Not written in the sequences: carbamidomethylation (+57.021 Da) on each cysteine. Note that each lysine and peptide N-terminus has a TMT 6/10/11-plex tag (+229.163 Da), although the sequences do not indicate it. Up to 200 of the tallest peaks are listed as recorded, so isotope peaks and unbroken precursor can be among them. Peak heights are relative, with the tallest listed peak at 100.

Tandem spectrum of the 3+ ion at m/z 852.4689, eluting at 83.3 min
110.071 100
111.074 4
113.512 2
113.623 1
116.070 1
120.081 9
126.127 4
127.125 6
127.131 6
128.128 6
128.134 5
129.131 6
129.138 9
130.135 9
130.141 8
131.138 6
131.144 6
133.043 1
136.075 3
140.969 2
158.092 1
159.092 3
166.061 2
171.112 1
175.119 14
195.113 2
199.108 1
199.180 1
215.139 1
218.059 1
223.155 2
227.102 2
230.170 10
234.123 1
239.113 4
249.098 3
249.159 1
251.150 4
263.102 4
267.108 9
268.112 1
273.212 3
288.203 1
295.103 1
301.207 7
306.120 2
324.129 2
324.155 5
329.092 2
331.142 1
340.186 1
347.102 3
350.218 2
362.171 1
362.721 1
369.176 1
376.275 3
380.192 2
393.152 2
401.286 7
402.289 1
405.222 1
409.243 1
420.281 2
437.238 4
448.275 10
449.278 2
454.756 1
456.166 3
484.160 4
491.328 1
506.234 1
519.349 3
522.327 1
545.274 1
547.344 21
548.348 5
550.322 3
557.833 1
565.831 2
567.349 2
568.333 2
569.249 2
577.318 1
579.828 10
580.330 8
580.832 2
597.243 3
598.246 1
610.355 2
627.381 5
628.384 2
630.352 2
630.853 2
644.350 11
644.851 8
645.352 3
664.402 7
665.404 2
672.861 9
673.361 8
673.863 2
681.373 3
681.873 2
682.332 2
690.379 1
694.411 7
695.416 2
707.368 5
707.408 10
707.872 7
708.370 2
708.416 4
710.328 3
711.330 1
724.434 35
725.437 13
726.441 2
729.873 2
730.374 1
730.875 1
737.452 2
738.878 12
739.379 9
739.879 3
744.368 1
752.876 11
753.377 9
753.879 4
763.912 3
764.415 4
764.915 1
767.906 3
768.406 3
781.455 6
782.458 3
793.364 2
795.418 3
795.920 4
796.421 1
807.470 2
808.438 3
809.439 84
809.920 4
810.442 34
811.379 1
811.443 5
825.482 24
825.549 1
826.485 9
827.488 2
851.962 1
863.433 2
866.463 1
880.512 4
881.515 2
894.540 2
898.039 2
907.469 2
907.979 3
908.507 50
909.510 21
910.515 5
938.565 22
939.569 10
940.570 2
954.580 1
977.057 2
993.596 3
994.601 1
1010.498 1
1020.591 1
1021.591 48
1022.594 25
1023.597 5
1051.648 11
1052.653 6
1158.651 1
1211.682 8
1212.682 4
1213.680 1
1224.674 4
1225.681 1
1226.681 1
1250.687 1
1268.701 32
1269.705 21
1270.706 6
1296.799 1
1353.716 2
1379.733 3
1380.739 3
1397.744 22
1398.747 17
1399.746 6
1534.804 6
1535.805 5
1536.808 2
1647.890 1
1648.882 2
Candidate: AFVFDVLHEGCLITPPELLR
Reliability: firm
Modified residues: only the fixed ones
Chemical formula: C116[13C]4H188N27[15N]O31S
Calculated mass: 2554.3821 Da
Matched intensity: 85%
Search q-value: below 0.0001
Species: Mus musculus
Observed mass: 2554.385 Da
Ions assigned:
Imm-H 110.071
Imm-H M+1 111.074
Imm-F 120.081
reporter ion 126.127
reporter ion 127.125
reporter ion 127.131
reporter ion 128.128
reporter ion 128.134
reporter ion 129.131
reporter ion 129.138
reporter ion 130.135
reporter ion 130.141
reporter ion 131.138
reporter ion 131.144
Imm-C(cam) 133.043
y1-NH3 158.092
int TP-CO 171.112
y1 175.119
int PP 195.113
int TP 199.108
int IT 215.139
int GC 218.059
int LH-CO 223.155
int PE 227.102
whole tag 230.170
int HE-CO 239.113
int HE-H2O 249.098
int LH 251.150
int FD 263.102
int HE 267.108
int HE M+1 268.112
a1 273.212
y2 288.203
b1 301.207
int HEG-H2O 306.120
int HEG 324.129
int PPE 324.155
int EGC-H2O 329.092
int GCL 331.142
int PEL 340.186
int EGC 347.102
int VLH 350.218
int VFD 362.171
y6^2+ 362.721
int LHE 380.192
y3 401.286
y3 M+1 402.289
int ITPP 409.243
a2 420.281
int PPEL 437.238
b2 448.275
b2 M+1 449.278
int HEGC 484.160
a3 519.349
b3 547.344
b3 M+1 548.348
int PPELL 550.322
b8^2+ 579.828
b8^2+ M+1 580.330
b8^2+ M+2 580.832
y5-NH3 610.355
y5 627.381
y5 M+1 628.384
b9^2+ 644.350
b9^2+ M+1 644.851
b9^2+ M+2 645.352
b10^2+ 672.861
b10^2+ M+1 673.361
b10^2+ M+2 673.863
b4 694.411
b4 M+1 695.416
y6-NH3 707.408
y6-NH3 M+1 708.416
y6 724.434
y6 M+1 725.437
y6 M+2 726.441
b11^2+ 752.876
b11^2+ M+1 753.377
b11^2+ M+2 753.879
y13^2+ 767.906
y13^2+ M+1 768.406
y7-H2O 807.470
b5 809.439
b5 M+1 810.442
b5 M+2 811.443
y7 825.482
y7 M+1 826.485
y7 M+2 827.488
a6 880.512
a6 M+1 881.515
b6 908.507
b6 M+1 909.510
b6 M+2 910.515
y8 938.565
y8 M+1 939.569
y8 M+2 940.570
a7 993.596
a7 M+1 994.601
b7 1021.591
b7 M+1 1022.594
b7 M+2 1023.597
y9 1051.648
y9 M+1 1052.653
b8 1158.651
y10 1211.682
y10 M+1 1212.682
y10 M+2 1213.680
y11-H2O 1250.687
y11 1268.701
y11 M+1 1269.705
y11 M+2 1270.706
y12-H2O 1379.733
y12-H2O M+1 1380.739
y12 1397.744
y12 M+1 1398.747
y12 M+2 1399.746
y13 1534.804
y13 M+1 1535.805
y13 M+2 1536.808
y14 1647.890
y14 M+1 1648.882

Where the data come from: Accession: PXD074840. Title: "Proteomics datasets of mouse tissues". Biological source: Mus musculus. Experimental condition: strain: C57BL/6N; sex: male and female mixed in TMT set. Proteolysis: trypsin. Data were collected with HCD fragmentation on Orbitrap Exploris 240.